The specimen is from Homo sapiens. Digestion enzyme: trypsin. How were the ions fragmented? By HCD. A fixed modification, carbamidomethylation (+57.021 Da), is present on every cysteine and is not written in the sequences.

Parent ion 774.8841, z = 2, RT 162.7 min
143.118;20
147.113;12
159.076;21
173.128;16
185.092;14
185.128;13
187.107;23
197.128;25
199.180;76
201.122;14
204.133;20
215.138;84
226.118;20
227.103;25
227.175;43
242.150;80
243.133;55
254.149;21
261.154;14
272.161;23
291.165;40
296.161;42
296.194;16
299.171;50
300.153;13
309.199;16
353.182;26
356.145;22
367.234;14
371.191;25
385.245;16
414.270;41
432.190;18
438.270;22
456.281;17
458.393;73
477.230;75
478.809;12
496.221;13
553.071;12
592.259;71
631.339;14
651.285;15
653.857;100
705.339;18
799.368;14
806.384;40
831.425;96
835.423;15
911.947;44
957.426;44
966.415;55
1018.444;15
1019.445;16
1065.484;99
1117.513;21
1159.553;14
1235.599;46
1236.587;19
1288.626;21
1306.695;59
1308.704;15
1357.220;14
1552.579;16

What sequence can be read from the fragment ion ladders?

The precursor at m/z 774.8841, charge 2+, has a neutral mass of 1547.754 Da.

y ladder, starting at 19.018 for water plus a proton, read from the C-terminus:
y1 147.113: +128.095 = K
y2 261.154: +114.041 = N
y4 477.230: +216.076 = a gap consistent with D + T, or E + S
y5 592.259: +115.029 = a mass that would fit D
y6 705.339: +113.080 = L/I
y7 806.384: +101.045 = T
y8 966.415: +160.031 = C(+57.02)
y9 1065.484: +99.069 = V
y11 1235.599: +170.115 = a gap consistent with A + V, or G + L/I
Interval from the last y ion to the full peptide (MH+): 313.16 = a gap of unknown composition

b series from the N-terminal end, starting value H+ (1.007):
b2 243.133: +242.126 = a gap consistent with E + L/I, or K + N
b? 371.191: +128.058 = a gap consistent with Q, or A + G
b? 1159.553: +788.362 = a gap of unknown composition
Step from the final b ion to the whole peptide (MH+ - H2O): 371.20 = a gap of unknown composition

Between the cleavages of b 243.133 and y 1235.599, by the precursor mass: 71.04 = A
Between the cleavages of b 371.191 and y 1235.599, by the precursor mass: 57.02 = G
Between the cleavages of b 371.191 and y 1065.484, by the precursor mass: 113.09 = L/I
Between the cleavages of b 1159.553 and y 477.230, by the precursor mass: 87.01 = S
Between the cleavages of b 1159.553 and y 261.154, by the precursor mass: 129.06 = E

Putting the steps together: {242.126}AGLVCTL{115.029}SENK. This is not a full sequence. L = Leu or Ile.

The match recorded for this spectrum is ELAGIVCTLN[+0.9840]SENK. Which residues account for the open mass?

EL accounts for the 242.126 gap (calc. 242.127).
N[+0.9840] accounts for the 115.029 gap (calc. 115.027).
Whole peptide: calculated 1547.750 Da, measured 1547.754.

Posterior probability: 99%
Identified fragments: y9 1065.48, a2 215.14, LAG internal 242.15, y4 477.23, y5 592.26, y8 966.42, b2 243.13, y11 1235.60, b3-H2O 296.16, y7 806.38, b4-H2O 353.18, b4 371.19, y6 705.34, b11 1159.55, y2 261.15, y1 147.11